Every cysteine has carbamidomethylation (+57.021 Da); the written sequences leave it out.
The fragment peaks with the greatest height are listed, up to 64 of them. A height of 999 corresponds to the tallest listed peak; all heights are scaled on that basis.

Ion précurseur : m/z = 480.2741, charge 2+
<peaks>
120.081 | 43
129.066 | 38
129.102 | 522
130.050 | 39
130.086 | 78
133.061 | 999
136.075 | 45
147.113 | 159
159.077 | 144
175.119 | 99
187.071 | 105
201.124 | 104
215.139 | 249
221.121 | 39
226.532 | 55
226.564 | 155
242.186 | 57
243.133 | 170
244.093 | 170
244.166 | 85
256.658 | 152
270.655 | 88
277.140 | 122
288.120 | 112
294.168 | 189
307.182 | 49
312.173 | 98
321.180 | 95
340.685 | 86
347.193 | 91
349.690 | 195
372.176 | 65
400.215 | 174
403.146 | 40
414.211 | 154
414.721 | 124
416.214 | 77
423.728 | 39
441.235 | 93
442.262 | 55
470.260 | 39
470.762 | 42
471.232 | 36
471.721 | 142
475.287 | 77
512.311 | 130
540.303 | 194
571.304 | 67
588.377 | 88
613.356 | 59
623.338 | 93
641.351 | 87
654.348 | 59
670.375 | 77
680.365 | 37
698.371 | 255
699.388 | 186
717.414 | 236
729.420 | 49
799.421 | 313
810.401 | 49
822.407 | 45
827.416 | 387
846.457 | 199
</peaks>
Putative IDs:
1. LEELKAEK	confident
Modifications: none
Formula: C42H74N10O15
Monoisotopic mass: 958.5335 Da
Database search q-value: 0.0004
Species: Fervidobacterium pennivorans
Neutral mass: 958.534 Da
Order taken from the database: A6-E7
Marked peaks:
mz,ion
129.10,y1-H2O
130.09,y1-NH3
147.11,y1
215.14,a2
243.13,b2
307.18,b5++
347.19,y3
372.18,b3
423.73,y7++
442.26,internal ELKA
475.29,y4
588.38,y5
613.36,b5
717.41,y6
846.46,y7

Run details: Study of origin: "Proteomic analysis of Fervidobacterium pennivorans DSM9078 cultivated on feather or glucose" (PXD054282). The biological source of the sample is Fervidobacterium pennivorans DSM 9078. Recorded for this sample: strain: DSM 9078; genome: CP003260. The digestion used trypsin. Tandem mass spectra were obtained on Orbitrap Exploris 480.